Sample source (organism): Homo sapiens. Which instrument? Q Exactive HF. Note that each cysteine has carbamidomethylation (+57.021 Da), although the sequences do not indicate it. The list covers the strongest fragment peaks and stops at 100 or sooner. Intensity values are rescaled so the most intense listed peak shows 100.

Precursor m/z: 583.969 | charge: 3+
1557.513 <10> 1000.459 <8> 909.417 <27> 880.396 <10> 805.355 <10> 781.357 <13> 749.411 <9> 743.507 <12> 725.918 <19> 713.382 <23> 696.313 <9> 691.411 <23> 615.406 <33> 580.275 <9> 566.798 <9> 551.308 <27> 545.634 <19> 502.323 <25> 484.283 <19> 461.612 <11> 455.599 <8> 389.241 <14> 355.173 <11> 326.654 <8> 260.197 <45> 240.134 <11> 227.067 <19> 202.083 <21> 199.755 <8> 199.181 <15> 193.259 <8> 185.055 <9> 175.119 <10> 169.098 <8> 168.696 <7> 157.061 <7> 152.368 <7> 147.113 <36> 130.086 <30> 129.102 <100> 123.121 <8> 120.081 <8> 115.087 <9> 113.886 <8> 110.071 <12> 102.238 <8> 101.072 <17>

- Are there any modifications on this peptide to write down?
  Yes. Reportable: phosphorylation on S3.

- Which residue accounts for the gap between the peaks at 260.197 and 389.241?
  The gap comes to 129.044. The residue that fits is glutamate (E), residue mass 129.043.

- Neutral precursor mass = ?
  1748.885 Da; that is (m/z − 1.00728) times 3.

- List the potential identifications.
  SNS(ph)PRGEAQKLLELK (almost certain)

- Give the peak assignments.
  101.072 → imm(Q)
129.102 → y1-H2O
130.086 → y1-NH3
147.113 → y1
185.055 → b2-NH3
202.083 → b2
260.197 → y2
389.241 → y3
502.323 → y4
551.308 → precursor-H3PO4+++
615.406 → y5
691.411 → y12++
725.918 → y13-H3PO4++
743.507 → y6
781.357 → b8-H3PO4
909.417 → b9-H3PO4

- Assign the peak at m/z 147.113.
  For m/z 147.113, the assignment is y1: the last residue (K), charge 1+.

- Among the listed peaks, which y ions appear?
  y1, y2, y3, y4, y5, y6 and y12.